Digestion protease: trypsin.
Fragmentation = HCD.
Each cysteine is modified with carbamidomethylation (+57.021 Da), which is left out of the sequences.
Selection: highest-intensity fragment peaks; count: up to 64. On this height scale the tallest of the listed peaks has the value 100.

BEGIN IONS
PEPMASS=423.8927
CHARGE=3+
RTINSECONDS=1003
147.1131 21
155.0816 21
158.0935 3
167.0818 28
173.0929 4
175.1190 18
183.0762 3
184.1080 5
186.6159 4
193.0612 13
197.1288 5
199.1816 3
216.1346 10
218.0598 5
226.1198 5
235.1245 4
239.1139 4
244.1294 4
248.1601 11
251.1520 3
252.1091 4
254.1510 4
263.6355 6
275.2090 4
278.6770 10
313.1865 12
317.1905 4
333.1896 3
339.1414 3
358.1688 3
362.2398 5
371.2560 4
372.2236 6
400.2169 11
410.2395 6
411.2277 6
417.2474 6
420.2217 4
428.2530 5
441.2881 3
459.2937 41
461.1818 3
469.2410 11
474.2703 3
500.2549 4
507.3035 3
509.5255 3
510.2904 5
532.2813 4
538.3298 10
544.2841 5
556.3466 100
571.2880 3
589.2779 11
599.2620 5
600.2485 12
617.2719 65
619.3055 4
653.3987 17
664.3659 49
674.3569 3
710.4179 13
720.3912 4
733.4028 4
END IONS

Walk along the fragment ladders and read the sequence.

The 3+ precursor ion, m/z 423.8927, has neutral mass 1268.656 Da.

From a start of water plus a proton (19.018), the y ions read from the C-terminal end:
y1 147.1131: +128.0953 = K
y2 275.2090: +128.0959 = K
y3 362.2398: +87.0308 = S
y4 459.2937: +97.0539 = P
y5 556.3466: +97.0529 = P
y6 653.3987: +97.0521 = P
y7 710.4179: +57.0192 = G
Delta mass, final y ion to intact peptide (MH+): 559.25 = a stretch of undetermined residues

With a proton (1.007) as the starting point, the b ladder from the N-terminus reads:
b2 244.1294: +243.1221 = a gap that could be D + K, or R + S
b ion 400.2169: +156.0875 = a gap that could be R, or G + V
b ion 617.2719: +217.0550 = a gap that could be C(+57.02) + G

From b 400.2169, y 710.4179 and the neutral mass: 160.04 = C(+57.02)

Sequence with mass gaps: <gap 243.1221><gap 156.0875>CGPPPSKK.

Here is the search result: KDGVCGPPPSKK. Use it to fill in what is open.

- KD: calculated 243.122, observed 243.1221
- GV: calculated 156.090, observed 156.0875
The whole peptide comes to 1268.655 Da, against 1268.656 measured.

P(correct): 99%
Fragment assignments:
y1 147.1131
int. GP 155.0816
a2 216.1346
int. CG 218.0598
b2-H2O 226.1198
b2 244.1294
y2 275.2090
y5++ 278.6770
int. PSK 313.1865
y3 362.2398
a4 372.2236
b4 400.2169
int. PPSK 410.2395
y4 459.2937
y5-H2O 538.3298
y5 556.3466
y11++ 571.2880
a6 589.2779
b6-H2O 599.2620
b6-NH3 600.2485
b6 617.2719
y6 653.3987
y7 710.4179